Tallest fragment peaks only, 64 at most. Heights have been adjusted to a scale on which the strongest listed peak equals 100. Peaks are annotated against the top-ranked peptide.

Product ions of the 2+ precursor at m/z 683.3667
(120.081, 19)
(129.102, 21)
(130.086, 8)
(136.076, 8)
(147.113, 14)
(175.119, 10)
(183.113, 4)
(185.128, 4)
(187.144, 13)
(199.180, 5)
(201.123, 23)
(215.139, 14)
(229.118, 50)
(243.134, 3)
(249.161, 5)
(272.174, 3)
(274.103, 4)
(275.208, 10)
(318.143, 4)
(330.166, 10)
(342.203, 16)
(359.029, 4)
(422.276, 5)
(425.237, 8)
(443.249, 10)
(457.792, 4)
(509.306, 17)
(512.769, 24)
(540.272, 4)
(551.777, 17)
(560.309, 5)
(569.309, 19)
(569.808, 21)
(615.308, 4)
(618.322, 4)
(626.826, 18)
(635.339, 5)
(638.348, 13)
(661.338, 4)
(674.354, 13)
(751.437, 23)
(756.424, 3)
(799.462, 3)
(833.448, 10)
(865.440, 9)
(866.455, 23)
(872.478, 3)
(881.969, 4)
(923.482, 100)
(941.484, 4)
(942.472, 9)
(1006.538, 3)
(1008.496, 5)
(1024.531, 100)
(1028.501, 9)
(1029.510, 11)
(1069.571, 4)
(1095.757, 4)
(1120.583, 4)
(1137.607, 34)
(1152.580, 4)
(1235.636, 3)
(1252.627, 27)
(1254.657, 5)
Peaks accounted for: 120.081: imm F, 129.102: y1-H2O, 130.086: y1-NH3, 147.113: y1, 187.144: internal-LT-CO, 201.123: a2, 215.139: internal-LT, 229.118: b2, 243.134: internal-LE, 274.103: internal-TGD, 275.208: y2, 330.166: internal-DLT, 342.203: b3, 422.276: y3, 425.237: b4-H2O, 443.249: b4, 509.306: y4, 512.769: y9++, 560.309: y10-H2O++, 569.309: y10++, 569.808: y10++ M+1, 626.826: y11++, 638.348: y5, 674.354: p-H2O++, 751.437: y6, 866.455: y7, 923.482: y8, 1024.531: y9, 1120.583: y10-NH3, 1137.607: y10, 1252.627: y11
Potential peptides:
* LDLTGDLESFKK	confident
PTMs: none; Monoisotopic mass: 1364.7187 Da; Source protein: Rho GDP-dissociation inhibitor 1 (ARHGDIA, P52565); Neutral mass: 1364.719 Da; Residues whose order the peaks leave open: none

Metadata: The sample was prepared from Homo sapiens. MS2 fragmentation method: HCD.